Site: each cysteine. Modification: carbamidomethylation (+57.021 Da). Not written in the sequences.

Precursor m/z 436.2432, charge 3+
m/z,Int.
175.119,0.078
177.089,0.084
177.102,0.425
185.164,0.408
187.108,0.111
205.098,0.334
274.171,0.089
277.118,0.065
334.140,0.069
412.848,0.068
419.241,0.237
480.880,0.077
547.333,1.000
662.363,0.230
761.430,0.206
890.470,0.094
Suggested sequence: VLGFEVDPFRK (probable)
Modified residues: none
Elemental formula: C62H95N15O16
Precursor error: -0.3 ppm
Intensity explained: 82%
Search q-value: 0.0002
Source protein: 3-isopropylmalate dehydratase small subunit (leuD, Q9HZA4)
Location: 166-176
Organism: Pseudomonas aeruginosa
Observed mass: 1305.708 Da
Order not shown by the fragments: V1-F4, P8-K11
Interpreted peaks: 177.10: internal GF-CO; 185.16: a2; 205.10: internal GF; 274.17: y4^2; 277.12: internal FE; 334.14: internal GFE; 547.33: y4; 662.36: y5; 761.43: y6; 890.47: y7

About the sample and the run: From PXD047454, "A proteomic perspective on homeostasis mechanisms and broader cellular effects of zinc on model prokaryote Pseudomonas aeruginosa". Taxonomy: Pseudomonas aeruginosa PAO1. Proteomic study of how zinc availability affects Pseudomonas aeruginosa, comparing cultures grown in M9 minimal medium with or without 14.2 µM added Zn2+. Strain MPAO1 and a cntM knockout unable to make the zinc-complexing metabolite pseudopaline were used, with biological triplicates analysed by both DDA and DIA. Experimental condition: material: cells; medium: M9 minimal medium; time: 16 h (mid-log phase). For digestion, trypsin was used. The instrument was Q Exactive.